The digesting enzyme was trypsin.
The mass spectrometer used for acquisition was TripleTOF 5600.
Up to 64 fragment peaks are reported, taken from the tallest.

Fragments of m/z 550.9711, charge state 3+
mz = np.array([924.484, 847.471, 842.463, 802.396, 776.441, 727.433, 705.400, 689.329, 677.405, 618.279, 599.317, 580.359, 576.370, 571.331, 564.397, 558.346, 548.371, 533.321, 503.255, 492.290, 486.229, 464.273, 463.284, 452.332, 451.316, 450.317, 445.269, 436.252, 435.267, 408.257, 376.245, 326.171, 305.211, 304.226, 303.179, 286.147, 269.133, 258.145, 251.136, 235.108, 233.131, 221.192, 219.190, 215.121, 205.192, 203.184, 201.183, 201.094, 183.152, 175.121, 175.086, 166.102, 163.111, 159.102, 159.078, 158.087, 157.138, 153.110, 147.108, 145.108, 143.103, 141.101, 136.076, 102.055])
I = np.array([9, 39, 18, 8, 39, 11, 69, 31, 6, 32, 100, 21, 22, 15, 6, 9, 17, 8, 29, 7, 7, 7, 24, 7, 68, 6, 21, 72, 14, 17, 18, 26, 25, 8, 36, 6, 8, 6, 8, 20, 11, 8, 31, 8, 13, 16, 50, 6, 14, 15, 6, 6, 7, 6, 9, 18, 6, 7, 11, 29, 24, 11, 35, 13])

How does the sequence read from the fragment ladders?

A precursor at m/z 550.9711 with charge 3+ means a neutral mass of 1649.891 Da.

y ladder from the C-terminus, baseline water + proton = 19.018:
y1 451.316: +432.298 = K(+304.21)
y2 580.359: +129.043 = E
y3 727.433: +147.074 = F
y4 842.463: +115.030 = D
The whole peptide (MH+) lies 808.44 above the last y ion, matching unidentified residues

b ladder, read from the N-terminal end, beginning with a proton (1.007):
b1 436.252: +435.245 = M with the terminal +304.21
b2 599.317: +163.065 = Y
b ion 924.484: +325.167 = unidentified residues
From: last b ion; to: whole peptide (MH+ - H2O); difference: 708.40 = unidentified residues

Across the two ladders, b 599.317 to the complement of y 842.463: 210.13 = a mass that would fit L/I + P

Sequence with mass gaps: (itraq8)-MY[gap 210.13]DFEK(itraq8).

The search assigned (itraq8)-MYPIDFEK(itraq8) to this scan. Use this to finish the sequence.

Gap 210.13 -> PI (210.137)
Whole peptide: calculated 1649.895 Da, measured 1649.891.

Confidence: 99%
Ions assigned: 451.32 is y1 | 580.36 is y2 | 727.43 is y3 | 842.46 is y4 | 436.25 is b1 | 599.32 is b2 | 924.48 is b5 | 408.26 is a1 | 571.33 is a2 | 326.17 is int(PID) | 102.06 is E immonium | 136.08 is Y immonium | 305.21 is intact tag